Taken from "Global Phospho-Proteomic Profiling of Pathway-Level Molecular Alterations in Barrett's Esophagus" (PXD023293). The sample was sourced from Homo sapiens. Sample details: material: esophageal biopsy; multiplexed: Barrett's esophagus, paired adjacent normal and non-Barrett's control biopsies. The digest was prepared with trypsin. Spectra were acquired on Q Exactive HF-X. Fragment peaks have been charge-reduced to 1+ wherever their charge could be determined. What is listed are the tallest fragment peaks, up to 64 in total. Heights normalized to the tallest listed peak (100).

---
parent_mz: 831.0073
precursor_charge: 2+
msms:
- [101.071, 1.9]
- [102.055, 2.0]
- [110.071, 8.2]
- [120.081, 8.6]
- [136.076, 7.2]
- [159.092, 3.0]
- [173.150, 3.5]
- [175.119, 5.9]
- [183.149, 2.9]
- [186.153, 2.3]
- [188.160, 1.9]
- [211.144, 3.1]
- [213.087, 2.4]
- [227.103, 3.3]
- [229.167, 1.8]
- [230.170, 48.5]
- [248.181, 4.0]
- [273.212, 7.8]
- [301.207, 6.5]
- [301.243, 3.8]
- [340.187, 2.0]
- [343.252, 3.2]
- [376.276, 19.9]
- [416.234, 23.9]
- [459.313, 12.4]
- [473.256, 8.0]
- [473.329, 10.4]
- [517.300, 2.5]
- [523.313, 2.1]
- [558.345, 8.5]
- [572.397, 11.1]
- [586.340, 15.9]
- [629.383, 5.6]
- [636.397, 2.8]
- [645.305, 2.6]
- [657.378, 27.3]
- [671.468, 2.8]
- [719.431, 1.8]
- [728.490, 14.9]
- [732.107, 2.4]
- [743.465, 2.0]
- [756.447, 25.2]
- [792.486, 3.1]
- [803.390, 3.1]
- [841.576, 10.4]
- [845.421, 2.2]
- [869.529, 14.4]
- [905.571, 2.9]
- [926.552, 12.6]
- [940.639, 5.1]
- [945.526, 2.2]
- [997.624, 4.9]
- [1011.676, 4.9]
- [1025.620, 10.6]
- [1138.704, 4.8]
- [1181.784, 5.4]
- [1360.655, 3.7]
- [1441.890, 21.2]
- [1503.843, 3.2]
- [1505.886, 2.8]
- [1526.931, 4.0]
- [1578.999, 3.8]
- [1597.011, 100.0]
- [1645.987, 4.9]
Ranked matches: {"(+229.16)-ADGLAVIGVLM(+15.99)K(+229.16)": "99%"}
Elemental formula: C69[13C]8H135N15[15N]2O20S
Calculated monoisotopic mass: 1659.9999 Da
Precursor error: +0.1 ppm
Cleavages seen: 11 of 11
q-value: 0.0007
Source protein: Carbonic anhydrase 1 (CA1, P00915)
Protein positions: 139-150
Order not fixed by the main ion series: none
Annotation: 376.276 -> y1, 523.313 -> y2, 636.397 -> y3, 792.486 -> y5, 905.571 -> y6, 301.207 -> b1, 416.234 -> b2, 473.256 -> b3, 586.340 -> b4, 657.378 -> b5, 756.447 -> b6, 869.529 -> b7, 926.552 -> b8, 1025.620 -> b9, 1138.704 -> b10, 459.313 -> y2-CH4SO, 572.397 -> y3-CH4SO, 671.468 -> y4-CH4SO, 728.490 -> y5-CH4SO, 841.576 -> y6-CH4SO, 940.639 -> y7-CH4SO, 1011.676 -> y8-CH4SO, 1181.784 -> y10-CH4SO, 273.212 -> a1, 558.345 -> a4, 629.383 -> a5, 997.624 -> a9, 230.170 -> tag ion